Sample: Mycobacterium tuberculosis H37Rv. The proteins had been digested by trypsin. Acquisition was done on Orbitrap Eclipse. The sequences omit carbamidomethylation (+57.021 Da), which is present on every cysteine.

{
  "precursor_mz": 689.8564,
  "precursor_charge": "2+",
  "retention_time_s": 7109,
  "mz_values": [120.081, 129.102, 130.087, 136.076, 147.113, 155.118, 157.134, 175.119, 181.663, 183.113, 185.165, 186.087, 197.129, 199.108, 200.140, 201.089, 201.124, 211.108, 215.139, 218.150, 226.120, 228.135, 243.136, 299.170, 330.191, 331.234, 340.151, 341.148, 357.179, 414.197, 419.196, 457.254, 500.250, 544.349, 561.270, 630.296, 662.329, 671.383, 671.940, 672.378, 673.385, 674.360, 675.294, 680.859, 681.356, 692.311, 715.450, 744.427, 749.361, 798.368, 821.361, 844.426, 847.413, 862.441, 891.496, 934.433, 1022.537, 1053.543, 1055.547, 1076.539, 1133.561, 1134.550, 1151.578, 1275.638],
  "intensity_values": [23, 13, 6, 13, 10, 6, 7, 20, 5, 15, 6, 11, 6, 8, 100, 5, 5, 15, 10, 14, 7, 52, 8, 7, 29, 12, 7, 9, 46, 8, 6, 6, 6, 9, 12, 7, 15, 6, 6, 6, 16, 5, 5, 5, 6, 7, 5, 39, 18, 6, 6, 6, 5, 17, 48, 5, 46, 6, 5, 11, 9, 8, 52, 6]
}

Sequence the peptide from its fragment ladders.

The precursor at m/z 689.8564, charge 2+, has a neutral mass of 1377.698 Da.

y ladder from the C-terminus, baseline water + proton = 19.018:
y1 147.113: +128.095 = K
y2 218.150: +71.037 = A
y3 331.234: +113.084 = L/I
y5 544.349: +213.115 = perhaps G + R, or N + V (order unknown)
y6 673.385: +129.036 = E
y7 744.427: +71.042 = A
y8 891.496: +147.069 = F
y9 1022.537: +131.041 = M
y10 1151.578: +129.041 = E
Taking the last y ion from MH+ leaves 227.13 = perhaps A + R, or L/I + N, or Q + V (order unknown)

Stepping through the b ions from the N-terminus, beginning from a proton (1.007):
b2 228.135: +227.128 = perhaps A + R, or L/I + N, or Q + V (order unknown)
b3 357.179: +129.044 = E

Together the steps give <227.128>EMFAE<213.115>LAK, with each open stretch written as its mass. Leu and Ile weigh the same, so both are written L.

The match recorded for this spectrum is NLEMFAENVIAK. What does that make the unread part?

Gap 227.128 -> NL (227.127)
Gap 213.115 -> NV (213.111)
Whole peptide: calculated 1377.696 Da, measured 1377.698.

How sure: firm, 99%
Annotation: 147.113: y1, 218.150: y2, 331.234: y3, 544.349: y5, 673.385: y6, 744.427: y7, 891.496: y8, 1022.537: y9, 1151.578: y10, 228.135: b2, 357.179: b3, 129.102: y1-H2O, 130.087: y1-NH3, 201.124: y2-NH3, 1133.561: y10-H2O, 1134.550: y10-NH3, 211.108: b2-NH3, 340.151: b3-NH3, 200.140: a2, 201.089: int AE, 215.139: int LE-CO, 243.136: int LE, 414.197: int AENV, 120.081: Imm-F